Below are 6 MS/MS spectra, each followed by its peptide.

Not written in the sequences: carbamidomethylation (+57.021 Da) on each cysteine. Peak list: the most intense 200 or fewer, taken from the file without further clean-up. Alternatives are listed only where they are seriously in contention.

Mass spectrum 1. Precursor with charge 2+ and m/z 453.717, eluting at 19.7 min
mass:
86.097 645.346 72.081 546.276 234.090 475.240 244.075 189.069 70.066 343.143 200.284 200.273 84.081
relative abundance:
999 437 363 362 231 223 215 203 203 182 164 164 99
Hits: {"CTVAGWGR": "fairly high"}
Fragment ions:
72.081 Imm-V
234.090 a2
244.075 b2-H2O
343.143 b3-H2O
475.240 y4
546.276 y5
645.346 y6

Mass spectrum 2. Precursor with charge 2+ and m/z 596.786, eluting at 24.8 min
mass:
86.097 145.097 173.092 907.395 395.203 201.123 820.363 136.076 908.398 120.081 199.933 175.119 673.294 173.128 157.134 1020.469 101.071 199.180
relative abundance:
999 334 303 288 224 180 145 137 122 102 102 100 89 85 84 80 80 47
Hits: {"TALSFYDGYR": "high"}
Fragment ions:
86.097 Imm-L/I
120.081 Imm-F
136.076 Imm-Y
145.097 a2
173.092 b2
173.128 internal LS-CO
175.119 y1
201.123 internal LS
395.203 y3
673.294 y5
820.363 y6
907.395 y7
908.398 y7 M+1
1020.469 y8

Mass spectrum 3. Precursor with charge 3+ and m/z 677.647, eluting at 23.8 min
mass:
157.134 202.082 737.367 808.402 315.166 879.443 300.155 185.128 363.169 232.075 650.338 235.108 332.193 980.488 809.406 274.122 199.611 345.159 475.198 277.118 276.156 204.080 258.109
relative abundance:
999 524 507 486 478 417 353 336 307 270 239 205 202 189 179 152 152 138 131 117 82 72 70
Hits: {"ALDFEQEM[+15.9949]ATAASSSSLEK": "fairly high"}
Fragment ions:
157.134 a2
185.128 b2
258.109 internal EQ
276.156 y2
277.118 internal FE
300.155 b3
315.166 internal ATAA
650.338 y6
737.367 y7
808.402 y8
809.406 y8 M+1
879.443 y9
980.488 y10

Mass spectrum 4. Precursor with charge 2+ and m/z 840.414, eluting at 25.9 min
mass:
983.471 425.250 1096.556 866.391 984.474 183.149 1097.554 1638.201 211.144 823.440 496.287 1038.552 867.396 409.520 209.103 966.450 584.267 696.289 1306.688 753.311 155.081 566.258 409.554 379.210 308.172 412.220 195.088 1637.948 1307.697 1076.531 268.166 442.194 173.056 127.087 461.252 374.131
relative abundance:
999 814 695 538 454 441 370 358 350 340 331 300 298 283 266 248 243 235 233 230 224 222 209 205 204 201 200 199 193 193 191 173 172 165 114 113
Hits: {"GDSGGPLLCNNVAHGIV": "fairly high"}
Fragment ions:
127.087 internal GP-CO
155.081 internal GP
173.056 b2
183.149 internal PL-CO
195.088 internal HG
209.103 internal AH
211.144 internal PL
268.166 internal GPL
308.172 internal VAH
374.131 b5
379.210 internal AHGI
412.220 y8^2+
425.250 y4
496.287 y5
566.258 b7-H2O
584.267 b7
823.440 y8
966.450 y9-NH3
983.471 y9
984.474 y9 M+1
1096.556 y10
1097.554 y10 M+1
1306.688 y12
1307.697 y12 M+1

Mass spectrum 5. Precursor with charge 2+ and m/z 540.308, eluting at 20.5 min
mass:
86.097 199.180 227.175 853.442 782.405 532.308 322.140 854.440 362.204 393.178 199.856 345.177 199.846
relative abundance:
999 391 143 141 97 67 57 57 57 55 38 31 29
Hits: {"LLASYAVQSK": "fairly high"}
Fragment ions:
86.097 Imm-L/I
199.180 a2
227.175 b2
322.140 internal ASY
345.177 y3-NH3
362.204 y3
393.178 internal ASYA
532.308 y5
782.405 y7
853.442 y8
854.440 y8 M+1

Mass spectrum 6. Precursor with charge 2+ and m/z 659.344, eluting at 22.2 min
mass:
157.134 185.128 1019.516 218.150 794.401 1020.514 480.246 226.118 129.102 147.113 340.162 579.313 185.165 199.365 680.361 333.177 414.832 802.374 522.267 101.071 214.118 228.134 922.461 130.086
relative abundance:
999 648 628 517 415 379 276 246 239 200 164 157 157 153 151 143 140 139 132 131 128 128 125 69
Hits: {"ALNPQNTVFDAK": "high"}
Fragment ions:
101.071 Imm-Q
129.102 y1-H2O
130.086 y1-NH3
147.113 y1
157.134 a2
185.128 b2
218.150 y2
226.118 internal PQ
228.134 internal LN
333.177 y3
340.162 internal NPQ
480.246 y4
579.313 y5
680.361 y6
794.401 y7
922.461 y8
1019.516 y9
1020.514 y9 M+1

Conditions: Sample: Homo sapiens. Quantitative label-free proteomics of neutrophil extracellular trap (NET) proteins released by ultra-pure neutrophils stimulated with PMA (NOX2-dependent) or the calcium ionophore A23187 (NOX2-independent) for 4 h. These runs hold NETs from three healthy donors, each stimulated with both agonists; the wider study also compares rheumatoid arthritis and lupus neutrophils. Peptides were generated by digestion with trypsin. The mass spectrometer used for acquisition was Q Exactive.